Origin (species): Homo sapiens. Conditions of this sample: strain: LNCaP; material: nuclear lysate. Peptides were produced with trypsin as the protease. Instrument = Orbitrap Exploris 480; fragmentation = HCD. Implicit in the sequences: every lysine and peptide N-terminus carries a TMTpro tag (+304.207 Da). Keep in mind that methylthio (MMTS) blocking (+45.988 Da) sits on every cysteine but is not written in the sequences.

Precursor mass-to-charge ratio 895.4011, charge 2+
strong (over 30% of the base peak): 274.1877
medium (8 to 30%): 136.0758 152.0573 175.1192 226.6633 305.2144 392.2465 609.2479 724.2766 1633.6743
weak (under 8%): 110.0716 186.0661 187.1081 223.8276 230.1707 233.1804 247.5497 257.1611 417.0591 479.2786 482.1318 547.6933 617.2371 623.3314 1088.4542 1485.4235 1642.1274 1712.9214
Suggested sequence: SSGSLSAGDDACDVR (99%)
Modified residues: only the fixed ones | Calculated mass: 1788.7943 Da | Share of listed intensity explained: 63% | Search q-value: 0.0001 | Protein's organism: Homo sapiens | Peptide ends: one end was not made by the enzyme
Fragment annotation:
y1	175.1192
y2	274.1877
y5	609.2479
y6	724.2766
b1	392.2465
b2	479.2786
b4	623.3314
y2-NH3	257.1611
tag ion	305.2144